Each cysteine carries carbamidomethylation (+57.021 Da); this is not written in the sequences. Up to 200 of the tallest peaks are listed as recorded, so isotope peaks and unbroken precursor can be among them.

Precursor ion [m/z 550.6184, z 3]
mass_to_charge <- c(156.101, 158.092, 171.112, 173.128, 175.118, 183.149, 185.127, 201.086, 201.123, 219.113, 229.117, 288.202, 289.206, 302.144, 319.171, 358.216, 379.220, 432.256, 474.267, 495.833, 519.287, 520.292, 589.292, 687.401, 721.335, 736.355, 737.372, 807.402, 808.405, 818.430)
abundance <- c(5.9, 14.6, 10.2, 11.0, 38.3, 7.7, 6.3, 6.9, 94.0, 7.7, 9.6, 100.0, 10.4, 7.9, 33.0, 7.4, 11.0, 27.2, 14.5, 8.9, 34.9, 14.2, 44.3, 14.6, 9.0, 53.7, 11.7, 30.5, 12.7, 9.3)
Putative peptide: DLTSLAELAFDADLR
P(correct): 99%
Modified residues: none; Precursor mass error: +1.5 ppm; Share of listed intensity explained: 66%; Backbone bonds with an ion: 7 of 14; Source protein: Xanthine dehydrogenase family protein, large subunit (SPO3019, Q5LP33); Species: Ruegeria pomeroyi; Order taken from the database: D1-L2, T3-L8, A12-D13
Fragment assignments: 175.118 y1 | 288.202 y2 | 474.267 y4 | 589.292 y5 | 736.355 y6 | 807.402 y7 | 229.117 b2 | 158.092 y1-17 | 201.123 a2 | 185.127 int. LA | 201.086 int. AE | 219.113 int. AF | 289.206 y2 iso1 | 808.405 y7 iso1

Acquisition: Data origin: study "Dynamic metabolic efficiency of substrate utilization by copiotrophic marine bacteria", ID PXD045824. Species listed for the study: Alteromonas macleodii and Ruegeria pomeroyi DSS-3. The sample: strain: DSS-3; material: cells; medium: acetate. The digestion used trypsin. Instrument: Orbitrap Fusion.